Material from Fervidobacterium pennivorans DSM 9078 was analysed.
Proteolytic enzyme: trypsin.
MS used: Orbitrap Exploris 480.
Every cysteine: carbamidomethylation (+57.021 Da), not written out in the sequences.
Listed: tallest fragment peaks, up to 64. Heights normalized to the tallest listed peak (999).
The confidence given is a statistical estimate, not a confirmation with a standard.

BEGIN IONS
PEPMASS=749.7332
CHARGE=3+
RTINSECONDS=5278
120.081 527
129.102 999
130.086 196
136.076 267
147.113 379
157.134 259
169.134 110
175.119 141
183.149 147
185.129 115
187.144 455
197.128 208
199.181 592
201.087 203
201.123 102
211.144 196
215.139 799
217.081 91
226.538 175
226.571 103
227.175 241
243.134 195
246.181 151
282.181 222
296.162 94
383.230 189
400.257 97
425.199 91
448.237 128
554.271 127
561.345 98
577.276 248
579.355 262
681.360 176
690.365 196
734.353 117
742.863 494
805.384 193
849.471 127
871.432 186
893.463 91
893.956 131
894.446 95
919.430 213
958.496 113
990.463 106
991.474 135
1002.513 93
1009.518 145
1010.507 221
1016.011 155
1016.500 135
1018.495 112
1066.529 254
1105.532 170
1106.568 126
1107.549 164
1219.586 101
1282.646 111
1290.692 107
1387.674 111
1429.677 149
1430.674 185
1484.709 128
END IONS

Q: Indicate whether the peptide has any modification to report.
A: Yes - oxidation to kynurenine on W15.

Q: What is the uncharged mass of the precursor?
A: 2246.178 Da [(m/z − 1.00728) × 3].

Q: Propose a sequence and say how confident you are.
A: {"AIPLATPVPPANSFW(+3.99)YNSAVK": "90%"}

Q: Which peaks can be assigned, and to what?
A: {"129.102": "y(1)-H2O+", "120.081": "imm F", "742.863": "y(13)++", "147.113": "y(1)+", "136.076": "imm Y", "157.134": "a(2)+", "282.181": "b(3)+", "130.086": "y(1)-NH3+", "383.230": "PLAT internal", "871.432": "y(7)+", "681.360": "y(6)+", "1105.532": "y(9)+", "246.181": "y(2)+", "1484.709": "y(13)+", "734.353": "y(13)-NH3++", "185.129": "b(2)+", "1018.495": "y(8)+", "1387.674": "y(12)+"}

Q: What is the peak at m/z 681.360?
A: m/z 681.360 is identified as y(6)+, representing the last 6 residues (YNSAVK), charge 1+.

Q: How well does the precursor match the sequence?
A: Referenced to the computed m/z of 749.7318, the error is +1.9 ppm.

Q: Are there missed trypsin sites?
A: No missed cleavages.

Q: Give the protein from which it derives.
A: ABC-type dipeptide transport system, periplasmic component (Ferpe_1462, H9UDD8), residues 360 to 380.